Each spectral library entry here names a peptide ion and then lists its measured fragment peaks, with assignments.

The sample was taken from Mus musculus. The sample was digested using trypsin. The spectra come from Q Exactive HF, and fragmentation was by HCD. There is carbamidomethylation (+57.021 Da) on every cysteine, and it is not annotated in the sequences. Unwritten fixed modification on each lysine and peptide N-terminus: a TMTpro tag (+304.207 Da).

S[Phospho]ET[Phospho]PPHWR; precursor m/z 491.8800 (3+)
153.102 10
158.093 4 y1-NH3
159.092 3 immonium W
166.061 3
167.082 2
175.119 26 y1
181.098 3
195.113 3 internal PP
207.124 3 internal PH-CO
215.143 3
229.140 3
230.171 4
235.119 22 internal PH
238.145 7
248.194 7
249.632 9 y3^2
251.204 4
262.051 3
270.659 10
278.150 3
279.664 3
284.656 2
293.662 3
298.159 12 y4^2
305.188 5
305.214 10 whole tag
319.185 15
321.219 3
322.241 8
324.145 4 internal HW
327.145 3
328.190 41
337.195 3
342.188 2
344.172 8 y2-NH3
346.241 3
346.685 11 y5^2
361.198 21 y2
374.236 15
391.262 3
392.247 3
421.198 3 internal PHW
421.780 3
426.563 4
457.273 4
475.284 9
481.230 5 y3-NH3
498.257 27 y3
503.279 23 b2-H3PO4
515.746 4
535.280 3
542.326 8
558.321 5
560.337 2
568.306 4
578.283 8 y4-NH3
586.316 31
595.310 100 y4
604.327 4
692.363 14 y5
783.484 3
784.490 3
822.475 3
826.489 3
Assignment confidence: 0.99

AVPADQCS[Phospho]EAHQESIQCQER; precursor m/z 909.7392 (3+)
136.062 47
152.057 34
158.093 7 y1-NH3
167.082 6
175.119 34 y1
209.104 6 internal AH
230.170 20
240.098 8
241.082 6
266.125 9 internal HQ
284.124 22 internal PAD
301.151 6
301.454 9
304.162 6 y2
305.214 35 whole tag
312.049 14
323.225 12
330.060 12
348.257 19 a1
374.236 6
376.252 78 b1
388.288 15
412.183 14 internal PADQ
419.294 8
433.274 13
447.325 14 a2
451.320 33
461.317 14
474.316 6
475.320 100 b2
502.262 13
548.373 14
575.224 7 y4-NH3
592.252 15 y4
640.279 6
643.412 11 b4
645.427 14
657.796 12 y10^2
668.337 14
696.412 7
714.423 12
720.310 18 y5
742.478 22
758.437 40 b5
802.981 9
811.488 11
812.082 6
833.395 10 y6
839.930 6
844.094 11
852.422 9
880.495 7
886.496 14 b6
920.425 34 y7
1032.447 7 y8-NH3
1049.466 31 y8
1077.948 7 y18-H3PO4^2
1159.519 10 y9-H2O
1160.502 16 y9-NH3
1177.525 33 y9
1314.585 17 y10
1385.623 12 y11
1583.682 6 y13-H3PO4
1652.703 9
Assignment confidence: 0.90

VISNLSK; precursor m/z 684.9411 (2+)
120.081 4
136.062 17
136.076 9
152.057 7
158.093 6
167.082 3
175.119 20
178.166 3
206.093 6
230.170 42
232.177 7
233.180 13
248.194 6
280.166 3
298.176 4
301.453 5
304.230 5
305.215 53 whole tag
312.049 5
315.166 4 internal ISN
321.156 6
323.225 20
338.182 79
348.257 3
362.236 6
376.288 55 a1
388.288 17
404.283 100 b1
406.262 11
418.298 3
451.320 42 y1
457.211 4
489.373 8 a2
517.367 39 b2
538.353 38 y2
548.373 4
586.387 3 b3-H2O
590.347 3
604.400 11 b3
651.437 15 y3
690.447 5 a4
700.433 4 b4-H2O
703.432 4
718.443 34 b4
765.481 10 y4
803.531 4 a5
831.527 16 b5
852.512 22 y5
900.547 3 b6-H2O
918.558 5 b6
964.509 5
965.596 15 y6
1064.662 3
1139.707 3
1197.732 3
1207.735 7
1208.734 16
1211.746 11
1212.635 3
1212.750 13
1213.637 4
1213.752 20
1214.646 6
1215.646 8
Assignment confidence: 0.99